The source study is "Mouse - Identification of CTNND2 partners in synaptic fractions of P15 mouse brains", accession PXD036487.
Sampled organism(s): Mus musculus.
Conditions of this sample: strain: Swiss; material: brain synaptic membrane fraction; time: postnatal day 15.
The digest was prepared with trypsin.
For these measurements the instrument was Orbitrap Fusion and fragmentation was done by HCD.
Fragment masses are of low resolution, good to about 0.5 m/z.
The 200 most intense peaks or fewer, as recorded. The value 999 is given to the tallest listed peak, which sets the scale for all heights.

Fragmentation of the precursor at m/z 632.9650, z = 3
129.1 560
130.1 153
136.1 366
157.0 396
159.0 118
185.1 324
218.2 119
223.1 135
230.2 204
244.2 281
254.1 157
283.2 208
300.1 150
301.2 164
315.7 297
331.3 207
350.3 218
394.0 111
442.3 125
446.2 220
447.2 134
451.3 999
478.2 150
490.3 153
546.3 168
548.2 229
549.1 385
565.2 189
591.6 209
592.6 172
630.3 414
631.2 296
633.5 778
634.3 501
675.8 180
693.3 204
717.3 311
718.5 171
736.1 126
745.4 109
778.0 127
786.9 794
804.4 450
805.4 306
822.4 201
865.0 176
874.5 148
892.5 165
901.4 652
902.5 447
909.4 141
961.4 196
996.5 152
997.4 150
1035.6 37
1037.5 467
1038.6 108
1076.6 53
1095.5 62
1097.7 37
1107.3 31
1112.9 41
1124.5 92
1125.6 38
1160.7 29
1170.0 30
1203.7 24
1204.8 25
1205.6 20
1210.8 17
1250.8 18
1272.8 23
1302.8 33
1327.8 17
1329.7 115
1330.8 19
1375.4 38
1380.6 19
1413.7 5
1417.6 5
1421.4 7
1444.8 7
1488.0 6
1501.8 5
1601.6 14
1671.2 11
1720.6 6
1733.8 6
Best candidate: KDSFSQESSPSSPSDLAK (confidence 99%)
Mods: none
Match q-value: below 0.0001
Source protein: Protein piccolo (Pclo, Q9QYX7)
Organism: Mus musculus
Measured neutral mass: 1895.873 Da
Order taken from the database: K1-D2, S3-F4, P13-S14, A17-K18
Peak annotations:
129.1: y1-H2O
218.2: y2
244.2: b2
283.2: b5²⁺
315.7: y6²⁺
331.3: y3
442.3: y9-H2O²⁺
446.2: y4
451.3: y9²⁺
478.2: b4
548.2: b5-NH3
565.2: b5
630.3: y6
693.3: b6
717.3: y7
718.5: y7 13C
804.4: y8
822.4: b7
901.4: y9
902.5: y9 13C
909.4: b8
996.5: b9
1076.6: b10-NH3